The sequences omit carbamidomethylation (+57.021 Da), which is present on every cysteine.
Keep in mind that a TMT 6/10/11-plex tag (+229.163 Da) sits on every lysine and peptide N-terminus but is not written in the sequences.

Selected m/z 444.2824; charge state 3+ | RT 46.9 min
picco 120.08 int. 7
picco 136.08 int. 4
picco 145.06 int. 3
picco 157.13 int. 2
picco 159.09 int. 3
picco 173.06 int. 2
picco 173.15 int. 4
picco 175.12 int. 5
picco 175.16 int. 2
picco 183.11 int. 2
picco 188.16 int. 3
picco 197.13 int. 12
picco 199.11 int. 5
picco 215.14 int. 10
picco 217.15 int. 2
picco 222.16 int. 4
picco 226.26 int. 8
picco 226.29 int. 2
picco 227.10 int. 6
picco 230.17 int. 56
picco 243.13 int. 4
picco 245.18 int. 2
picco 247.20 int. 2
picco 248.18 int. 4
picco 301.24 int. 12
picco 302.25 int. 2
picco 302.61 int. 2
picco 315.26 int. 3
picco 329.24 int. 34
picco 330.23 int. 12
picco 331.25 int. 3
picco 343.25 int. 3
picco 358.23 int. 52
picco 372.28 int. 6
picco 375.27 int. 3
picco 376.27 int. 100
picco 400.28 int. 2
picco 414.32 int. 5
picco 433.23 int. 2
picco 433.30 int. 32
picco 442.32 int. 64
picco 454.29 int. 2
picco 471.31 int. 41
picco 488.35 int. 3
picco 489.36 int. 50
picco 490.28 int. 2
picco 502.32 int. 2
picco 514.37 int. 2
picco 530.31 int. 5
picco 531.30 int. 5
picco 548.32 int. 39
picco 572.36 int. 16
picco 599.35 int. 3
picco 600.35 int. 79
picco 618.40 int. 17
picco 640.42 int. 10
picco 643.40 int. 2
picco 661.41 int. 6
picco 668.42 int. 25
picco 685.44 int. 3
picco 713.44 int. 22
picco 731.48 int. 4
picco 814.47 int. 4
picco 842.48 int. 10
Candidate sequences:
#1 QLELEIK - moderate
#2 QLELELK - very low
Leucine and isoleucine cannot be told apart here.
Peak annotations, assuming the first: 376.27 -> y_1 | 600.35 -> b_3 | 230.17 -> tag ion | 358.23 -> b_1 | 489.36 -> y_2 | 471.31 -> b_2 | 713.44 -> b_4 | 618.40 -> y_3 | 572.36 -> a_3 | 330.23 -> a_1 | 842.48 -> b_5 | 215.14 -> internal-LE-CO | 243.13 -> internal-LE | 731.48 -> y_4 | 685.44 -> a_4 | 454.29 -> b_2-NH3 | 245.18 -> y_2++

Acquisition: The origin of the sample is Homo sapiens. Sample conditions: strain: SaOS-2; material: osteosarcoma cells; tmt mix: MST4 overexpression and empty vector control, three replicates each. Protease: trypsin. Instrument: Orbitrap Fusion; fragmentation: HCD.